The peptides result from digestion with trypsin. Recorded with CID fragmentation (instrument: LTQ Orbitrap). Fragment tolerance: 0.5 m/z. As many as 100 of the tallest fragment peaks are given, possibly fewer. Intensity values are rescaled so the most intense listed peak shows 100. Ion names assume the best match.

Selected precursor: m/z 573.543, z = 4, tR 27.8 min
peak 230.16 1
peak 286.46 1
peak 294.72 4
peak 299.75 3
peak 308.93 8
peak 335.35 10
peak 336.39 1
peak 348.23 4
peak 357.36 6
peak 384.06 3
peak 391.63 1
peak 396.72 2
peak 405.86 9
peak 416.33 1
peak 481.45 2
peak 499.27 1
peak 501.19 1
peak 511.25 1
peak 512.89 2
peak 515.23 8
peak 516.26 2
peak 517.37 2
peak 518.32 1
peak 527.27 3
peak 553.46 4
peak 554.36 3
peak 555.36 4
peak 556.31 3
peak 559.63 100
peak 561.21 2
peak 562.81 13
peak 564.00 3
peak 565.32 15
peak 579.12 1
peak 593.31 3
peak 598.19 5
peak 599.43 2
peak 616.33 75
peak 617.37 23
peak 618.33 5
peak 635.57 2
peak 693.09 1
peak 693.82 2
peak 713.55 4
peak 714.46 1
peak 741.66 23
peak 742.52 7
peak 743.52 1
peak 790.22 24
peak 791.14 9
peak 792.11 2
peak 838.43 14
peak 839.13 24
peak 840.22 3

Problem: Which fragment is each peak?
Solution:
741.66 y14++
790.22 y15++
838.43 y16++
515.23 b5
616.33 b6
308.93 b6++
713.55 b7
357.36 b7++
405.86 b8++
559.63 y16+++ or y5
516.26 b5 isotope
617.37 b6 isotope
714.46 b7 isotope

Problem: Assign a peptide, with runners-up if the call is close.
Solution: TKADVTPPPDGSTTHNLEVSPK 0.99